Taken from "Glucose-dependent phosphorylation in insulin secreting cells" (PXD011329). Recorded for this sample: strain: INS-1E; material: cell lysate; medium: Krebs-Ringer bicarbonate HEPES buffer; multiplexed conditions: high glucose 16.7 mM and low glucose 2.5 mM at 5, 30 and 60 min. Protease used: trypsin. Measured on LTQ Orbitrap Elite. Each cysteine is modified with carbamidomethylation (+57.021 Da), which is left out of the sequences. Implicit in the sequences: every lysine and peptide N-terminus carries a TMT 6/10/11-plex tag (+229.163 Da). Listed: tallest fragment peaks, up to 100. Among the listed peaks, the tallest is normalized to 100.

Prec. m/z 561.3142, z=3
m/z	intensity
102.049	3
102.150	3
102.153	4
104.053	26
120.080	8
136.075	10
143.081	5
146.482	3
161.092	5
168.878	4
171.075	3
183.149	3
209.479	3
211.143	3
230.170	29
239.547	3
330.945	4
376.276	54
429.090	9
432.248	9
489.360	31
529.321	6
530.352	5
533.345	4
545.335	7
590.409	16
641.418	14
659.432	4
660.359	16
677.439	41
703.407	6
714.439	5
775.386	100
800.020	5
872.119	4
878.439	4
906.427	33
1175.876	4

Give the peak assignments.
y1+ +K	376.276
y2+ +L	489.360
y3+ +T	590.409
y4+ +S	677.439
b2+ +MA	432.248
b3+ +L	545.335
b4+ +D	660.359
b5+ +D	775.386
b6+ +M	906.427
y4-H2O+	659.432
M immonium	104.053
whole tag	230.170

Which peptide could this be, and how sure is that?
MALDDMVSTLK (high)

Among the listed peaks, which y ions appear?
y1, y2, y3 and y4.

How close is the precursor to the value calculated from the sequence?
Expected m/z 561.3138; deviation +0.7 ppm.

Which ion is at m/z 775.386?
The ion b5+ gives the peak at m/z 775.386; it corresponds to the first 5 residues (MALDD), charge 1+.

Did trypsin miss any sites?
None present.